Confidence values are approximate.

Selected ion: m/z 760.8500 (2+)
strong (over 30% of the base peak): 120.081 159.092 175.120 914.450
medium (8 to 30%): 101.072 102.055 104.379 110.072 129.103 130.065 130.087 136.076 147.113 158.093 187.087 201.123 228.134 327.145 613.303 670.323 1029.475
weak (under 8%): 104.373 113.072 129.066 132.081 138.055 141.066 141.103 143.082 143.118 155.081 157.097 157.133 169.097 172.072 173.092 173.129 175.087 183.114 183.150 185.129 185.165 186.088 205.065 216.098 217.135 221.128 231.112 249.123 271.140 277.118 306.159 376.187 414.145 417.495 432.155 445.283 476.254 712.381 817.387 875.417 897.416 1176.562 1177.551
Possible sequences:
1. GTWFDPFGHTAER (secure)
Modified residues: none | Molecular formula: C70H93N19O20 | Error: +0.7 ppm | Intensity explained: 52% | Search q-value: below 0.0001 | Taxon: Bordetella bronchiseptica | Residues whose order the peaks leave open: G1-W3, T10-E12
Marked peaks:
102.055	Imm-E
110.072	Imm-H
120.081	Imm-F
141.066	b2-H2O
155.081	TA-H2O internal
158.093	y1-NH3
159.092	Imm-W
173.092	TA internal
175.120	y1
327.145	b3-H2O
476.254	y4
613.303	y5
670.323	y6
817.387	y7
897.416	y8-NH3
914.450	y8
1029.475	y9
1176.562	y10

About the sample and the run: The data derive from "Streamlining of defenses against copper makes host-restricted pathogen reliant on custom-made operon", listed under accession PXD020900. Sample organism: Bordetella bronchiseptica. Experimental condition: material: cells; medium: Stainer-Scholte medium. Cleavage enzyme: trypsin. These spectra were measured on Q Exactive.